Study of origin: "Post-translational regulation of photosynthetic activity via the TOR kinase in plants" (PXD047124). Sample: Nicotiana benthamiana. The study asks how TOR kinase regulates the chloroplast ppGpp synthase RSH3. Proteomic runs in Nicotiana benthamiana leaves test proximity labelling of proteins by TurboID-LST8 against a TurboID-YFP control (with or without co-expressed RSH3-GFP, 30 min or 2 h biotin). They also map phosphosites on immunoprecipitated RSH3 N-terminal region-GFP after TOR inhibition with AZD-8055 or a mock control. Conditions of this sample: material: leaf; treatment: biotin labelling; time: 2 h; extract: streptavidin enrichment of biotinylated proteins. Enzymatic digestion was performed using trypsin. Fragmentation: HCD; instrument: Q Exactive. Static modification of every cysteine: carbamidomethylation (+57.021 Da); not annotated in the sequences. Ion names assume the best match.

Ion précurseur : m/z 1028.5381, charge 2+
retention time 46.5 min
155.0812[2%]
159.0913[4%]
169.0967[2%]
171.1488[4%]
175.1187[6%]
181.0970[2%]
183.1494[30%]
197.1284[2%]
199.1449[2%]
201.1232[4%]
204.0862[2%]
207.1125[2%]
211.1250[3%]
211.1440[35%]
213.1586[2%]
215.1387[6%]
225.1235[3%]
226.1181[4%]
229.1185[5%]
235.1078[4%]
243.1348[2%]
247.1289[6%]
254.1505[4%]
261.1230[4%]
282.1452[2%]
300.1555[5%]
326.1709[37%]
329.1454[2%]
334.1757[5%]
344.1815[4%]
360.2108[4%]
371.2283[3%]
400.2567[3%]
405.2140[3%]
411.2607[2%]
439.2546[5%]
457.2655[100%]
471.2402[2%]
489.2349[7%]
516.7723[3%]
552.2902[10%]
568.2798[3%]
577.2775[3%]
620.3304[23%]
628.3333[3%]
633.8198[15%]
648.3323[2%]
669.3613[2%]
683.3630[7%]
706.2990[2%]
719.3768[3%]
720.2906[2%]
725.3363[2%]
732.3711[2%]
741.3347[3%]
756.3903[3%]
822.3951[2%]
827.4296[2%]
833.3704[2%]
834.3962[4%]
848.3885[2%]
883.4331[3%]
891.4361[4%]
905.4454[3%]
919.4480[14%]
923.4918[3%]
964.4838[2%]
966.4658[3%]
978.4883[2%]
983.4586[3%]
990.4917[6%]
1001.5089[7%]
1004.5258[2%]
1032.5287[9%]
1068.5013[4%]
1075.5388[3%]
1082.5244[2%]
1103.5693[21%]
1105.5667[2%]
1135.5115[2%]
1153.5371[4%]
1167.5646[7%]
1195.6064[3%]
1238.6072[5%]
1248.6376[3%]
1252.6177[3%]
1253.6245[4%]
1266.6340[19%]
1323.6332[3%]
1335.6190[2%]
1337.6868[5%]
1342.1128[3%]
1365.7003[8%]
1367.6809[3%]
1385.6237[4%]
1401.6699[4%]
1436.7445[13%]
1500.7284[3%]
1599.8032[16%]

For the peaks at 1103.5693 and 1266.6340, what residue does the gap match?
Taking the difference yields 163.0647, in agreement with tyrosine (Y), residue mass 163.0633.

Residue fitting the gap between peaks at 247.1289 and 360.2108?
The residue mass of leucine or isoleucine (L/I) is 113.0841, which matches the gap of 113.0819.

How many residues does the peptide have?
18 residues.

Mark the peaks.
247.1289: y2+, 360.2108: y3+, 457.2655: y4+, 620.3304: y5+, 199.1449: b2+, 628.3333: b6+, 756.3903: b7+, 919.4480: b8+, 1032.5287: b9+, 516.7723: b9++, 1103.5693: b10+, 552.2902: b10++, 1266.6340: b11+, 633.8198: b11++, 1365.7003: b12+, 683.3630: b12++, 1436.7445: b13+, 1599.8032: b14+, 229.1185: y2-H2O+, 439.2546: y4-H2O+, 827.4296: y14-H2O++, 1248.6376: b11-H2O+, 171.1488: a2+, 183.1494: int PL-CO, 207.1125: int AY-CO, 211.1440: int PL, 235.1078: int AY, 261.1230: int YP, 326.1709: int PLD, 334.1757: int AYV, 405.2140: int QYI, 489.2349: int YPLD

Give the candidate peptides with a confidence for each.
VVGEKDQYIAYVAYPLDL
Confidence in the match: 99%

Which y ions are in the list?
y2, y3, y4 and y5.

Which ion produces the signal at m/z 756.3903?
The identity of the m/z 756.3903 peak is b7+: the first 7 residues (VVGEKDQ), charge 1+.

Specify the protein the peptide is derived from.
Ribulose bisphosphate carboxylase large chain (rbcL, Q3C1J4, Nicotiana sylvestris), residues 90 to 107 (other genes whose proteins hold it: 2).